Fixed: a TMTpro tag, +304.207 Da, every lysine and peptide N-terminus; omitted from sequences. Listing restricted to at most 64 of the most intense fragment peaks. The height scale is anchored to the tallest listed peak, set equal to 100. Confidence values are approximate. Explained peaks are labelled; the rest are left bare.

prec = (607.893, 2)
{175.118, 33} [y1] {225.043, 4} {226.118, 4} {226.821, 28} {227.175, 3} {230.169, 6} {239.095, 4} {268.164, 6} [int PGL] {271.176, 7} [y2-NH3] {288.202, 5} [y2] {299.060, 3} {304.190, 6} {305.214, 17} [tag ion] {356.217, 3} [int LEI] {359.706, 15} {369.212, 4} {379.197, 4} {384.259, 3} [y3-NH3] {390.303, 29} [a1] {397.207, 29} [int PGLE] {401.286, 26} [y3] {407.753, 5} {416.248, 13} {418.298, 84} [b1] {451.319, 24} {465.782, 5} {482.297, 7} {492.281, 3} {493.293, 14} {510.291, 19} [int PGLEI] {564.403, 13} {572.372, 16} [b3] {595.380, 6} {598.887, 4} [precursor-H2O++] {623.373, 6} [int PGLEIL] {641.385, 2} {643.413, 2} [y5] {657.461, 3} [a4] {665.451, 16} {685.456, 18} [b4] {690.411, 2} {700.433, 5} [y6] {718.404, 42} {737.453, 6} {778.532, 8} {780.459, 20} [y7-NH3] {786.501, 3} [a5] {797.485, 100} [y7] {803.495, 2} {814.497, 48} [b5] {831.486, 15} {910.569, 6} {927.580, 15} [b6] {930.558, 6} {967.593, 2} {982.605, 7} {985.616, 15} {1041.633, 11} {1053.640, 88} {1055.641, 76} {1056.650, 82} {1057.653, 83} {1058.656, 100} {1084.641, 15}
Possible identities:
1) LPGLEILR (confidence 0.99)
Mods: only the fixed ones; Molecular formula: C50[13C]7H100N12[15N]2O14; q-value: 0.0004; Source protein: Phosphoglycerate kinase (pgk, P62410); Taxon: Bdellovibrio bacteriovorus; Precursor neutral mass: 1213.771 Da; Stretches of unproven order: none
Probably co-isolated: TSPQIVLITIK, 3+, precursor 607.73. Ions: y1 451.319, b2 493.293, y2 564.403, y3 665.451, b4 718.404, y4 778.532, b5 831.486, b6 930.558

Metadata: Organism of origin: Bdellovibrio bacteriovorus HD100. Protein cleavage by trypsin. Run on Orbitrap Fusion Lumos.